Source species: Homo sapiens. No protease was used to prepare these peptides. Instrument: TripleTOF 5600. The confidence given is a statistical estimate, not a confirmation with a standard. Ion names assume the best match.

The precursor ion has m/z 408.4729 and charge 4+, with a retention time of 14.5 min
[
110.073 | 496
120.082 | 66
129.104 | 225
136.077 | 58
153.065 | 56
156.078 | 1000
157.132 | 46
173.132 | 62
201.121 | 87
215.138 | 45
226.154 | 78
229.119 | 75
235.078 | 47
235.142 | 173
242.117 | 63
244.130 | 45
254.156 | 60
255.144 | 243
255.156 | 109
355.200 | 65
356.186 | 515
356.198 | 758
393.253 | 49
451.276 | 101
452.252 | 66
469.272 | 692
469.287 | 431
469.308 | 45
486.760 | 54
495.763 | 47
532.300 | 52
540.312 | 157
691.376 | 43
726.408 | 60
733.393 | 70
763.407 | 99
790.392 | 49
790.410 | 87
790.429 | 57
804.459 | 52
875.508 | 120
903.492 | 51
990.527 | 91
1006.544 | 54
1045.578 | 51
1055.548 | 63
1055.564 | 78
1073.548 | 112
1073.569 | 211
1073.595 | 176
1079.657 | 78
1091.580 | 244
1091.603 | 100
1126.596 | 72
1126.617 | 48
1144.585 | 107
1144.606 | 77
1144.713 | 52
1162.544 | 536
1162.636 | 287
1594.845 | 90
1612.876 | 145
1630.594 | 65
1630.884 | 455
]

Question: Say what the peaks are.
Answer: 156.078 = y1, 255.144 = y2, 356.198 = y3, 469.272 = y4, 235.142 = y4++, 540.312 = y5, 229.119 = b2, 903.492 = b8, 452.252 = b8++, 990.527 = b9, 495.763 = b9++, 1091.580 = b10, 1162.636 = b11, 486.760 = b9-H2O++, 1073.569 = b10-H2O, 1144.606 = b11-H2O, 201.121 = a2, 1630.884 = precursor, 215.138 = internal IT, 244.130 = internal DK, 110.073 = immonium H

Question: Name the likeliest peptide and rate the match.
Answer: {"IDKKSM[Oxidation]IASTAITVH": "90%"}

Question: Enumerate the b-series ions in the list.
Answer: b2, b8, b9, b10 and b11.

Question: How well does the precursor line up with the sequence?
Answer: Calc. m/z 408.4763, error -8.3 ppm.

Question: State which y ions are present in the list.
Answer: y1, y2, y3, y4 and y5.

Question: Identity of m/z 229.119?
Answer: m/z 229.119 corresponds to b2, i.e. the first 2 residues (ID), charge 1+.